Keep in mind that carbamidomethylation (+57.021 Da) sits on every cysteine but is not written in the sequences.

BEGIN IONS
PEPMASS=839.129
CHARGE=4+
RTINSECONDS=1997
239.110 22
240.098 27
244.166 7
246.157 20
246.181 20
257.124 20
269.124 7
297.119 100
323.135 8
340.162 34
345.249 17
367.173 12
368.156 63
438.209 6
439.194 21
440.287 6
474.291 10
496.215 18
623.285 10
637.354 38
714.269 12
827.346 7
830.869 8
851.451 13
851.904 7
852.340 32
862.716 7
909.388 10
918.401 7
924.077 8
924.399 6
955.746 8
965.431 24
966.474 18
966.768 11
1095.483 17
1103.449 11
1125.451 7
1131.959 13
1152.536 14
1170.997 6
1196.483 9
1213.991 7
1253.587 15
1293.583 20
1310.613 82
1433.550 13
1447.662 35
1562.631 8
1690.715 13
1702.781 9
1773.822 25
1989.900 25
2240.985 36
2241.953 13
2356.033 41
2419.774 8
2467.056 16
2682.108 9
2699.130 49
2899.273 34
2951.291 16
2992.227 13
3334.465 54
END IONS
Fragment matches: y2 (246.18), y3 (345.25), y4 (474.29), y5 (637.35), y7 (851.45), y8 (966.47), y10 (1152.54), y11 (1253.59), y12 (1310.61), y13 (1447.66), y16 (1702.78), y16^2 (851.90), y17 (1773.82), y19 (1989.90), y22 (2240.99), y23 (2356.03), y27^3 (924.08), y29^3 (966.77), b2 (257.12), y12-NH3 (1293.58), y24-NH3 (2467.06), y30-H2O (2951.29), b2-H2O (239.11), b2-NH3 (240.10), b3-NH3 (297.12), b4-H2O (367.17), b4-NH3 (368.16), b5-H2O (438.21), b5-NH3 (439.19), b6-NH3 (496.22), b8-H2O (623.29), b12-H2O (1095.48), b19-H2O (1690.72), b29-H2O (2699.13), b31-NH3 (2992.23)
Proposed peptide: QQGAAGAGQTQDGGHTDAGPTHGTADDVDYEVVK (prob. 0.99)
Mods: none
Molecular formula: C137H209N43O56
Theoretical neutral mass: 3352.4828 Da
Matched intensity: 69%
Measured neutral mass: 3352.487 Da

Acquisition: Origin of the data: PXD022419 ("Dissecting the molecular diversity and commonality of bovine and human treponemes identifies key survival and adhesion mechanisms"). The sample: organism: Treponema phagedenis; material: cell pellet. The peptides result from digestion with trypsin. Mass spectrometer: Q Exactive.